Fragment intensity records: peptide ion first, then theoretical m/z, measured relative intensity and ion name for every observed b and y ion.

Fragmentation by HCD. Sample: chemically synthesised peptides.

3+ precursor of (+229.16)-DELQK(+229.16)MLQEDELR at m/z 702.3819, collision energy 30
175.119 (50.0)(y1)  288.203 (100.0)(y2)  345.197 (50.0)(b1)  417.246 (50.0)(y3)  536.824 (25.0)(b5²⁺)  602.344 (25.0)(b6²⁺)  658.886 (25.0)(b7²⁺)  695.882 (25.0)(y9²⁺)
722.915 (25.0)(b8²⁺)  844.950 (100.0)(b10²⁺)  909.471 (100.0)(b11²⁺)

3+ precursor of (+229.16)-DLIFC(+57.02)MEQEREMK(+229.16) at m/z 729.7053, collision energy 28
345.197 (50.0)(b1)  376.276 (100.0)(y1)  396.734 (81.8)(y4²⁺)  458.281 (36.4)(b2)  507.316 (30.3)(y2)  525.284 (80.3)(y6²⁺)  571.365 (39.4)(b3)  636.359 (18.2)(y3)
655.326 (16.7)(y8²⁺)  718.434 (60.6)(b4)  776.378 (18.2)(b10²⁺)  808.875 (42.4)(y10²⁺)  840.900 (28.8)(b11²⁺)  865.417 (33.3)(y11²⁺)  878.464 (22.7)(b5)  921.959 (57.6)(y12²⁺)
1138.547 (18.2)(b7)

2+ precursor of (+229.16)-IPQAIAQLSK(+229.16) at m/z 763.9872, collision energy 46
343.254 (100.0)(b1)  376.276 (43.0)(y1)  440.307 (5.0)(b2)  463.308 (64.0)(y2)  568.366 (22.0)(b3)  576.392 (35.0)(y3)  639.403 (20.0)(b4)  704.450 (17.0)(y4)
752.487 (6.0)(b5)  775.488 (31.0)(y5)  823.524 (4.0)(b6)  888.572 (7.0)(y6)  951.582 (3.0)(b7)  959.609 (6.0)(y7)  1087.667 (1.0)(y8)  1184.720 (5.0)(y9)

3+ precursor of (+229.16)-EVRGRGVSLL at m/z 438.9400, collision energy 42
132.102 (76.5)(y1)  245.186 (11.8)(y2)  307.695 (15.7)(b3²⁺)  332.218 (5.9)(y3)  336.206 (2.0)(b4²⁺)  359.213 (100.0)(b1)  414.256 (7.8)(b5²⁺)  429.269 (11.8)(y8²⁺)
431.286 (2.0)(y4)  442.767 (11.8)(b6²⁺)  458.281 (19.6)(b2)  478.804 (41.2)(y9²⁺)  492.301 (23.5)(b7²⁺)  535.817 (11.8)(b8²⁺)  671.404 (5.9)(b4)  701.430 (9.8)(y7)

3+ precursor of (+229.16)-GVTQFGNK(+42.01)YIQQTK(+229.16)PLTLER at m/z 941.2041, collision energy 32
175.119 (54.0)(y1)  287.192 (14.0)(b1)  304.162 (7.0)(y2)  386.260 (29.0)(b2)  417.246 (11.0)(y3)  487.308 (16.0)(b3)  518.293 (11.0)(y4)  543.348 (10.0)(y7²⁺)
552.306 (100.0)(b8²⁺)  593.871 (11.0)(y8²⁺)  615.366 (24.0)(b4)  631.377 (3.0)(y5)  633.838 (10.0)(b9²⁺)  657.901 (16.0)(y9²⁺)  690.380 (2.0)(b10²⁺)  721.930 (27.0)(y10²⁺)
728.430 (58.0)(y6)  762.435 (18.0)(b5)  778.472 (14.0)(y11²⁺)  818.438 (3.0)(b12²⁺)  819.456 (9.0)(b6)  860.004 (16.0)(y12²⁺)  868.962 (2.0)(b13²⁺)  933.499 (17.0)(b7)
945.057 (8.0)(y13²⁺)  1002.078 (4.0)(y14²⁺)  1030.589 (13.0)(y15²⁺)  1047.591 (34.0)(b14²⁺)  1085.688 (8.0)(y7)  1096.117 (2.0)(b15²⁺)  1103.605 (19.0)(b8)  1104.123 (10.0)(y16²⁺)
1152.659 (5.0)(b16²⁺)  1168.152 (6.0)(y17²⁺)  1186.736 (14.0)(y8)  1203.183 (4.0)(b17²⁺)  1218.676 (16.0)(y18²⁺)  1259.725 (2.0)(b18²⁺)  1266.668 (12.0)(b9)  1268.210 (3.0)(y19²⁺)
1314.794 (9.0)(y9)  1324.247 (22.0)(b19²⁺)  1379.752 (9.0)(b10)  1442.853 (11.0)(y10)  1507.811 (3.0)(b11)  1555.937 (4.0)(y11)

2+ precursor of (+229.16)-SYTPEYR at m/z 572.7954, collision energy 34
175.119 (29.0)(y1)  317.202 (8.0)(b1)  338.182 (100.0)(y2)  480.266 (7.0)(b2)  564.278 (9.0)(y4)  581.313 (23.0)(b3)  665.325 (2.0)(y5)  807.409 (29.0)(b5)
828.389 (2.0)(y6)  970.472 (3.0)(b6)

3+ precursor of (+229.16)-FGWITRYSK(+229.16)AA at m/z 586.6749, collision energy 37
161.092 (8.0)(y2)  377.239 (29.0)(b1)  384.726 (2.0)(y5²⁺)  434.260 (26.0)(b2)  462.777 (11.0)(y6²⁺)  495.790 (41.0)(b6²⁺)  513.301 (8.0)(y7²⁺)  518.350 (25.0)(y3)
569.843 (10.0)(y8²⁺)  605.382 (63.0)(y4)  620.339 (100.0)(b3)  620.837 (4.0)(b8²⁺)  662.882 (8.0)(y9²⁺)  691.393 (54.0)(y10²⁺)  733.423 (45.0)(b4)  768.445 (58.0)(y5)
834.471 (11.0)(b5)

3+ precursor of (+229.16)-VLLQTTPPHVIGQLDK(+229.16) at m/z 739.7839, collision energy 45
329.239 (58.0)(b1)  376.276 (59.0)(y1)  442.323 (100.0)(b2)  491.303 (19.0)(y2)  555.407 (97.0)(b3)  604.387 (15.0)(y3)  608.866 (2.0)(b9²⁺)  618.369 (1.0)(y9²⁺)
683.465 (57.0)(b4)  732.445 (5.0)(y4)  784.513 (23.0)(b5)  789.467 (24.0)(y5)  885.561 (21.0)(b6)  902.551 (16.0)(y6)  1001.619 (6.0)(y7)  1138.678 (2.0)(y8)
1235.731 (1.0)(y9)

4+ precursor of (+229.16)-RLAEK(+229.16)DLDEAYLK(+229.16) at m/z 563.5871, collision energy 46
193.639 (6.0)(b1²⁺)  285.700 (1.0)(b3²⁺)  350.221 (6.0)(b4²⁺)  352.903 (2.0)(b5³⁺)  376.276 (100.0)(y1)  386.271 (9.0)(b1)  391.245 (61.0)(b6³⁺)  428.940 (4.0)(b7³⁺)
467.282 (60.0)(b8³⁺)  489.360 (72.0)(y2)  510.296 (10.0)(b9³⁺)  528.850 (3.0)(b5²⁺)  533.975 (1.0)(b10³⁺)  570.393 (2.0)(b3)  586.364 (35.0)(b6²⁺)  642.906 (5.0)(b7²⁺)
652.423 (22.0)(y3)  699.435 (10.0)(b4)  700.419 (60.0)(b8²⁺)  723.460 (6.0)(y4)  764.940 (13.0)(b9²⁺)  800.459 (3.0)(b10²⁺)  852.503 (3.0)(y5)  967.530 (1.0)(y6)
1171.720 (2.0)(b6)